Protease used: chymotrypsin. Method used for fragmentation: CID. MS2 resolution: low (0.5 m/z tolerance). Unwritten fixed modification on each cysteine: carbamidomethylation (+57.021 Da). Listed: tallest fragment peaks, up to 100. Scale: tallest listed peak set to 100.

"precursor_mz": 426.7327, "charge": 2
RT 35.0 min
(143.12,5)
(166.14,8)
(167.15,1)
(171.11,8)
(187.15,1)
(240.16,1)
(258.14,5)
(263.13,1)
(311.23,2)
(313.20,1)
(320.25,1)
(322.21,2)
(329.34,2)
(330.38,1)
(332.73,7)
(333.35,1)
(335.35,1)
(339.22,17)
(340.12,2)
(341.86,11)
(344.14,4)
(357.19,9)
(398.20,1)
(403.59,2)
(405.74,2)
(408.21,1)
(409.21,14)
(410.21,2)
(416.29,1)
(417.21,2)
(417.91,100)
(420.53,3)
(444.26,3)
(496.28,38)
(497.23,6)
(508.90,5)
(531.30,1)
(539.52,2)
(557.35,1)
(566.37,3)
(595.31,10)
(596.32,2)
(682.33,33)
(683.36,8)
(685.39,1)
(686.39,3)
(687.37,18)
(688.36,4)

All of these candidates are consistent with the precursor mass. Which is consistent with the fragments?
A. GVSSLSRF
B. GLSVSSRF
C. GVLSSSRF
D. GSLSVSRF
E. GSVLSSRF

Option: B; peptide: GLSVSSRF.

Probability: 0.99
Fragment ions: 143.12 (a(2)), 166.14 (y(1)), 171.11 (b(2)), 258.14 (b(3)), 322.21 (y(2)), 339.22 (b(4)-18), 341.86 (y(6)(2+)), 357.19 (b(4)), 409.21 (y(3)), 410.21 (y(3)+i), 417.91 (p-18(2+)), 444.26 (b(5)), 496.28 (y(4)), 497.23 (y(4)+i), 595.31 (y(5)), 596.32 (y(5)+i), 682.33 (y(6)), 683.36 (y(6)+i), 687.37 (b(7)), 688.36 (b(7)+i)